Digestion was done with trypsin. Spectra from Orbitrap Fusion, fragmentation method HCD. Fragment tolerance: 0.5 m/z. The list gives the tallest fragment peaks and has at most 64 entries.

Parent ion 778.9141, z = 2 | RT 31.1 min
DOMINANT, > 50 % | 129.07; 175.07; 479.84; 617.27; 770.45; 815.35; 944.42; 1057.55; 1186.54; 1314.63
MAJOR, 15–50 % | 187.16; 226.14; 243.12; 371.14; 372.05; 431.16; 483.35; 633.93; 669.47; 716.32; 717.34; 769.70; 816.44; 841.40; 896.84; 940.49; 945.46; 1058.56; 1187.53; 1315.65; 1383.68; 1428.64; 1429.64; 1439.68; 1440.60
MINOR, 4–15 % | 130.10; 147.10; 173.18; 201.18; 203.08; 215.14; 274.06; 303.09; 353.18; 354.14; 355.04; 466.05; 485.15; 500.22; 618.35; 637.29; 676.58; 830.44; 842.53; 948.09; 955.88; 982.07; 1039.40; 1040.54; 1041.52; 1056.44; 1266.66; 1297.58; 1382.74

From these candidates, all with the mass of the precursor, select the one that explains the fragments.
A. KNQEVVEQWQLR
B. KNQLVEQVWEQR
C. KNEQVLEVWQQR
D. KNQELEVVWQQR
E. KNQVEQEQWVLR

D; KNQELEVVWQQR.

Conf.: 0.99
What each peak is: 175.07: y1, 215.14: a2, 226.14: b2-NH3, 243.12: b2, 303.09: y2, 353.18: b3-H2O, 354.14: b3-NH3, 371.14: b3, 431.16: y3, 500.22: b4, 617.27: y4, 618.35: y4 iso1, 716.32: y5, 717.34: y5 iso1, 769.70: precursor-H2O++, 815.35: y6, 816.44: y6 iso1, 841.40: b7, 940.49: b8, 944.42: y7, 945.46: y7 iso1, 1040.54: y8-NH3, 1057.55: y8, 1058.56: y8 iso1, 1186.54: y9, 1187.53: y9 iso1, 1297.58: y10-NH3, 1314.63: y10, 1315.65: y10 iso1, 1382.74: b11, 1383.68: b11 iso1, 1428.64: y11, 1429.64: y11 iso1